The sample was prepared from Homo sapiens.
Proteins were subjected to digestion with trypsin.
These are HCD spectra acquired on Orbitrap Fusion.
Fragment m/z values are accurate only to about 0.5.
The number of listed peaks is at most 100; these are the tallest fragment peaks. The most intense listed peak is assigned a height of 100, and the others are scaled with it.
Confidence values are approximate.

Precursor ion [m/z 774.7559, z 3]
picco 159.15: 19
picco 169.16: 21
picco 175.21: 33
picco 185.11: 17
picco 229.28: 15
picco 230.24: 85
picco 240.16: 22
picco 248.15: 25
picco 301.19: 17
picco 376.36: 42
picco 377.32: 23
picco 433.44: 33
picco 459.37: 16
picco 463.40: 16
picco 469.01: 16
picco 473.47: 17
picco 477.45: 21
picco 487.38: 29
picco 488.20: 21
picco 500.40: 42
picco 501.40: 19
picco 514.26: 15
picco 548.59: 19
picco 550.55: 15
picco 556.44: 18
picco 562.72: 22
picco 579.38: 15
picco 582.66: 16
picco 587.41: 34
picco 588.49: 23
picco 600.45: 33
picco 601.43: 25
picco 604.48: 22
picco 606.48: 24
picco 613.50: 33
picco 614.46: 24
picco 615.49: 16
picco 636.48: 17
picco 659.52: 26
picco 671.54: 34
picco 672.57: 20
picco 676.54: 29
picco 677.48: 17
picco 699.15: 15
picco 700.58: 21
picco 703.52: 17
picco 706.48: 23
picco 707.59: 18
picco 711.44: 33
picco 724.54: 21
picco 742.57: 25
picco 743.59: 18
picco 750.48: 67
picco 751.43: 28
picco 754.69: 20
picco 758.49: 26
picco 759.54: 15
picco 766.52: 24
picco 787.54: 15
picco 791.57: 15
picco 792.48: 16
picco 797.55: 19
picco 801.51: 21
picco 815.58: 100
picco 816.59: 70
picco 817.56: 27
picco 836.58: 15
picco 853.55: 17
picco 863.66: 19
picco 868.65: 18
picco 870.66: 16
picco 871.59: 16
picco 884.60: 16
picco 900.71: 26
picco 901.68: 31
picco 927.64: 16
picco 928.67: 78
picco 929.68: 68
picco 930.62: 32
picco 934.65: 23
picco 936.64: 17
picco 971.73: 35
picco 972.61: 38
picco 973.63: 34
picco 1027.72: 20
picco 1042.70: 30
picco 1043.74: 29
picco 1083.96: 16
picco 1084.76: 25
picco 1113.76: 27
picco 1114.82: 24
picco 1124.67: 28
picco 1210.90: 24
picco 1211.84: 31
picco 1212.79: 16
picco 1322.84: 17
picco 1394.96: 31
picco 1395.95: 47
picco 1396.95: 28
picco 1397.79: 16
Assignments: 175.21 = y1, 459.37 = a2, 487.38 = b2, 500.40 = y4, 501.40 = y4 isotope, 600.45 = b3, 613.50 = y5, 671.54 = b4, 676.54 = b12^2, 724.54 = y6-H2O, 742.57 = y6, 754.69 = y14^2, 758.49 = b5, 759.54 = b5 isotope, 787.54 = a6, 797.55 = b6-H2O, 815.58 = b6, 870.66 = y7, 928.67 = b7, 971.73 = y8, 1042.70 = y9, 1084.76 = a9, 1113.76 = y10, 1114.82 = y10 isotope, 1210.90 = y11, 1394.96 = y13
Peptide: (tmt)-QELASGLPSPAATQELPVER
Probability: 99%
Other candidates: none
Molecular formula: C98[13C]4H169N26[15N]O34
Calculated monoisotopic mass: 2321.2430 Da
Species: Homo sapiens